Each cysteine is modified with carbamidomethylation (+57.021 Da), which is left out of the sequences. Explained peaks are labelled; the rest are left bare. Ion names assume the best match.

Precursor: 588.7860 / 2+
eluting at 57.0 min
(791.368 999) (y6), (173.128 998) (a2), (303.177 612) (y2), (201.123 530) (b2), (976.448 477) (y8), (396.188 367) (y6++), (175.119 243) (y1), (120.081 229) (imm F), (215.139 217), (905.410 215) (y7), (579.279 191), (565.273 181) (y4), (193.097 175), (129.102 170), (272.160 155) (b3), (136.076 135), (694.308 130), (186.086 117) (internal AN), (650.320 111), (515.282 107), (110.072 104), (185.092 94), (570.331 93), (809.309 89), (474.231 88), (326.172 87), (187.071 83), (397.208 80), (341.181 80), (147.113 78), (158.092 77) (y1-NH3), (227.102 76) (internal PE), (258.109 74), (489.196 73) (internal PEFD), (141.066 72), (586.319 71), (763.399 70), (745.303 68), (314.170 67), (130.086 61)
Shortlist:
  SIANPEFDQR, 0.99
Formula: C50H77N15O18; Monoisotopic mass: 1175.5571 Da; Cleavages seen: 6 of 9; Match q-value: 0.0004; Source protein: Integrin beta-2 (Itgb2, P11835); Location: 84-93; Taxon: Mus musculus; Stretches of unproven order: S1-I2, P5-E6, F7-D8

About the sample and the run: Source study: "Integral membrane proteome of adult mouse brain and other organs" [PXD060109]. The sample was taken from Mus musculus. Sample conditions: genotype: wild type; material: heart; extract: integral membrane fraction (carbonate-extracted); time: adult. Peptides were generated by digestion with trypsin.